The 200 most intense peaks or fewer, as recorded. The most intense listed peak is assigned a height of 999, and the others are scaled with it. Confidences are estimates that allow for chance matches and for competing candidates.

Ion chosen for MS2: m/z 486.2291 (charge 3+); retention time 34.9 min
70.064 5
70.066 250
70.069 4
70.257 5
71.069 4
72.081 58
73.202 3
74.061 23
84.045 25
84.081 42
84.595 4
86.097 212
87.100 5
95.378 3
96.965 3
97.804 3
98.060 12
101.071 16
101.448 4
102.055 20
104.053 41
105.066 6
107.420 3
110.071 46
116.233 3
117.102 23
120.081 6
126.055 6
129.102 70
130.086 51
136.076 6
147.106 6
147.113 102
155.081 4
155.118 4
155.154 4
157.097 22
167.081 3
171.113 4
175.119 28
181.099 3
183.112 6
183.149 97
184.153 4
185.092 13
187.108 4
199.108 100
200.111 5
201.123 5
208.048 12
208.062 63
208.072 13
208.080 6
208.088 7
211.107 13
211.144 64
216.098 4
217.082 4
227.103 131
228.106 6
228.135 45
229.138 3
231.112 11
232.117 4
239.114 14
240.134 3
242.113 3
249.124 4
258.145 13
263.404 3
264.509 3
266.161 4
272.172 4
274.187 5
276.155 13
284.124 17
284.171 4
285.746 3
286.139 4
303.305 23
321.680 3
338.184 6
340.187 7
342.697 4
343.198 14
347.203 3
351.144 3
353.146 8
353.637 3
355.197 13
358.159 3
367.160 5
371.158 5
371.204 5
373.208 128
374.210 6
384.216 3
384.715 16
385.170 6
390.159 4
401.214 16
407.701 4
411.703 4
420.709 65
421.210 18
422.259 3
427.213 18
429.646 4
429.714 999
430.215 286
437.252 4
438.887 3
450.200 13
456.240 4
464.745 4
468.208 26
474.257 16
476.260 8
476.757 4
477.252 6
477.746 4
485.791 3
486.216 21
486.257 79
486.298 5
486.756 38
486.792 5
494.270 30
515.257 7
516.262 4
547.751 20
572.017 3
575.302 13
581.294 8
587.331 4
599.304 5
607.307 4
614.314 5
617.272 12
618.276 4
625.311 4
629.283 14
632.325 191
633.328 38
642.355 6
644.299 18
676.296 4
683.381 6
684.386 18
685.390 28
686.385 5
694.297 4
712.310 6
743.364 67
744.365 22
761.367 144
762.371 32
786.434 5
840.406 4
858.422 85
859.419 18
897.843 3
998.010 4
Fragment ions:
mz,ion
147.113,y1
74.061,y1^2
284.171,y2
371.204,y3
617.272,y5
239.114,b2
338.184,b3
437.252,b4
494.270,b5
625.311,b6
840.406,b8
420.709,b8^2
129.102,y1-H2O
130.086,y1-NH3
266.161,y2-H2O
476.260,b5-H2O
607.307,b6-H2O
411.703,b8-H2O^2
72.081,Imm-V
84.045,Imm-Q-NH3
84.081,Imm-K-NH3
101.071,Imm-Q
104.053,Imm-M
110.071,Imm-H
421.210,b8^2 13C
618.276,y5 13C
Suggested sequence: HTVVGMSQMDSHK - 0.90
Modifications: none; Chemical formula: C59H97N19O20S2; Calculated monoisotopic mass: 1455.6599 Da; Precursor mass error: +3.8 ppm; Matched intensity: 14%; Backbone bonds with an ion: 9 of 12; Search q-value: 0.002; Protein: Zinc finger protein castor homolog 1 (Casz1, Q9CWL2); Measured neutral mass: 1455.665 Da
Likely also present: LPEGTTPEK, 2+, precursor 486.26. Ions: b2 211.144, y2 276.155, b3 340.187, y3 373.208, y4 474.257, y5 575.302, b6 599.304, y6 632.325, y7 761.367, y8 858.422

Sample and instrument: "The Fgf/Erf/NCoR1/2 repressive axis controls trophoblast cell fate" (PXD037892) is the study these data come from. The sample analysed here came from Mus musculus. Sample conditions: strain: TSGFP trophoblast stem cell line; material: trophoblast stem cells; genotype: Tbl1x-3xFlag overexpression; treatment: PD0325901; dose: 3 µM; extract: anti-FLAG co-immunoprecipitation of nuclear extract, on-bead digest; method: Q Exactive HF. Digestion enzyme: trypsin. Precursor fragmentation: HCD.